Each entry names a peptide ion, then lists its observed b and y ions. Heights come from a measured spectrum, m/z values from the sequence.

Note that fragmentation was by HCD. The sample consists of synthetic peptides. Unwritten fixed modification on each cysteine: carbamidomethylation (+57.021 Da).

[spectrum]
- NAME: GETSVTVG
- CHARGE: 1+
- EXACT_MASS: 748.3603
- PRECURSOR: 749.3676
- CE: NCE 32
m/e;Relative intensity;label
175.108;0.177;y2
187.071;0.903;b2
276.155;0.258;y3
288.119;1.000;b3
375.151;0.355;b4
375.224;0.081;y4
474.219;0.306;b5
575.267;0.419;b6
674.336;0.097;b7

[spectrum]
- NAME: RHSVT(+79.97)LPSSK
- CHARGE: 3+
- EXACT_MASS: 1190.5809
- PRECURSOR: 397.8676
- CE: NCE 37
m/e;Relative intensity;label
147.113;0.410;y1
147.587;0.250;b2 2+
191.103;0.380;b3 2+
209.618;0.140;y4 2+
234.145;0.620;y2
240.638;0.040;b4 2+
294.167;0.610;b2
321.177;0.610;y3
381.199;0.680;b3
418.230;1.000;y4
480.268;0.230;b4
531.314;0.110;y5

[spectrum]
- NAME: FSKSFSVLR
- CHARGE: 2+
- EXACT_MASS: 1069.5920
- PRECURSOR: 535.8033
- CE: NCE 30
m/e;Relative intensity;label
175.119;0.100;y1
235.108;0.110;b2
288.203;0.030;y2
363.203;0.070;b3
387.271;0.030;y3
418.753;0.530;y7 2+
450.235;0.090;b4
462.269;0.400;y8 2+
474.303;0.160;y4
597.303;0.020;b5
621.372;0.320;y5
708.404;1.000;y6
836.499;0.210;y7
896.488;0.010;b8
923.531;0.090;y8

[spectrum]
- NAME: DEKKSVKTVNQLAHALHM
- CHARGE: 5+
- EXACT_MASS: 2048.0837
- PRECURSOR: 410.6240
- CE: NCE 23
m/e;Relative intensity;label
150.058;0.846;y1
245.077;0.308;b2
287.117;0.154;y2
304.652;0.308;y5 2+
340.171;0.692;y6 2+
377.212;0.231;b10 3+
396.713;1.000;y7 2+
400.201;0.385;y3
408.235;0.154;b7 2+
419.898;0.231;b11 3+
454.915;0.308;y12 3+
458.759;0.154;b8 2+
460.742;0.539;y8 2+
471.238;0.539;y4
487.938;0.154;y13 3+
508.293;0.769;b9 2+
516.949;0.385;y14 3+
517.764;0.539;y9 2+
526.958;0.308;b14 3+
550.637;0.385;b15 3+
565.314;0.461;b10 2+
629.344;0.385;b11 2+
825.452;0.154;b15 2+

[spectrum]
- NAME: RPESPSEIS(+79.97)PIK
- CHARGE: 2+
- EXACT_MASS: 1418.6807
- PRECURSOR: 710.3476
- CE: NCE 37
m/e;Relative intensity;label
147.113;0.430;y1
254.161;0.110;b2
260.197;0.060;y2
357.250;0.190;y3
383.204;0.120;b3
470.236;0.120;b4
654.321;0.210;b6
783.363;1.000;b7
896.447;0.110;b8

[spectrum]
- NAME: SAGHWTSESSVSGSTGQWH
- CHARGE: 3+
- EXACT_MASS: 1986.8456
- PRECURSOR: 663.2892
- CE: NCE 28
m/e;Relative intensity;label
156.077;1.000;y1
159.076;0.050;b2
342.156;0.210;y2
353.157;0.090;b4
428.683;0.090;b8 2+
470.215;0.090;y3
472.199;0.100;b9 2+
515.715;0.040;b10 2+
523.239;0.040;y10 2+
527.236;0.250;y4
539.236;0.110;b5
565.249;0.050;b11 2+
608.765;0.090;b12 2+
628.284;0.150;y5
640.284;0.100;b6
715.316;0.170;y6
727.316;0.070;b7
772.337;0.410;y7
856.358;0.130;b8
859.369;0.780;y8
943.390;0.090;b9
958.438;0.080;y9
1030.422;0.160;b10

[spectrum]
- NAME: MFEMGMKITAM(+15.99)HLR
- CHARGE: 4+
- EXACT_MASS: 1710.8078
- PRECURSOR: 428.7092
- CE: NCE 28
m/e;Relative intensity;label
175.119;0.120;y1
213.135;0.120;y3 2+
279.116;0.070;b2
286.652;0.030;y4 2+
288.203;0.160;y2
322.171;0.030;y5 2+
329.192;0.010;y8 3+
372.695;0.090;y6 2+
391.879;0.040;y10 3+
408.159;0.040;b3
425.262;0.340;y3
429.237;0.170;y7 2+
435.559;0.150;y11 3+
478.574;0.150;y12 3+
493.284;0.140;y8 2+
527.596;0.490;y13 3+
558.804;0.050;y9 2+
587.315;0.410;y10 2+
596.221;0.010;b5
643.334;0.080;y5
652.835;1.000;y11 2+
717.357;0.280;y12 2+
744.382;0.180;y6
857.466;0.110;y7
985.561;0.020;y8

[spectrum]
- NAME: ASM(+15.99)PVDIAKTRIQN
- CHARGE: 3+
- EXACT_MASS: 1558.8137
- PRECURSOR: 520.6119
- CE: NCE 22
m/e;Relative intensity;label
159.076;0.070;b2
306.112;0.060;b3
472.288;0.030;y8 2+
529.801;0.020;y9 2+
579.336;0.010;y10 2+
627.862;1.000;y11 2+
631.352;0.010;y5
701.380;0.230;y12 2+
744.896;0.030;y13 2+

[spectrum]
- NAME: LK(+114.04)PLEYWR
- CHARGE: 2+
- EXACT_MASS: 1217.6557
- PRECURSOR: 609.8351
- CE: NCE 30
m/e;Relative intensity;label
175.119;0.020;y1
356.229;0.100;b2
432.224;0.050;y6 2+
524.262;0.030;y3
553.293;0.070;y7 2+
653.304;0.020;y4
766.388;0.020;y5
863.441;1.000;y6